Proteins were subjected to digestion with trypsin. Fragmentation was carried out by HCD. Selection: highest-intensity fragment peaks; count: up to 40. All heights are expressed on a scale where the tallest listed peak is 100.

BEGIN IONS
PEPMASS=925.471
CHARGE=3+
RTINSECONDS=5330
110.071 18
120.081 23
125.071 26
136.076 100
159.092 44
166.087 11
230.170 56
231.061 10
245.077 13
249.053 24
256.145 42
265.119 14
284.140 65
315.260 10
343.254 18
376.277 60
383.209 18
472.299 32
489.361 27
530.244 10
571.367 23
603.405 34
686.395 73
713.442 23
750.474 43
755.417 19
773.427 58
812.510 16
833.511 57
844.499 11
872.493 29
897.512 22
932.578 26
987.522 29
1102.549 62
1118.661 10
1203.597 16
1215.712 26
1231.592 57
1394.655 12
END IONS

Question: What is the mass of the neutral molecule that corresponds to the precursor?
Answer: 2773.391 Da [(m/z − 1.00728) × 3].

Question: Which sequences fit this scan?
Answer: (+229.16)-IEVDSVDDEYTPWVM(+15.99)FNLK(+229.16)
Estimated confidence: 99%

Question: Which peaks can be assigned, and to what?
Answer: 136.076 = immonium Y; 686.395 = b4; 284.140 = int(PW); 1102.549 = b8; 376.277 = y1; 773.427 = b5; 833.511 = y5-CH4SO; 1231.592 = b9; 230.170 = whole tag; 159.092 = immonium W; 750.474 = y4; 256.145 = int(PW-CO); 603.405 = y3; 472.299 = b2; 872.493 = b6; 987.522 = b7; 489.361 = y2; 1215.712 = y8-CH4SO; 932.578 = y6-CH4SO; 571.367 = b3; 120.081 = immonium F; 897.512 = y5; 755.417 = b5-H2O; 343.254 = b1; 383.209 = int(PWV); 1203.597 = a9; 265.119 = int(YT); 245.077 = int(DE); 1394.655 = b10; 844.499 = a6; 315.260 = a1; 530.244 = int(PWVM(+15.99)); 231.061 = int(DD); 1118.661 = y7-CH4SO

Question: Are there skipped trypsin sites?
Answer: Count: 0.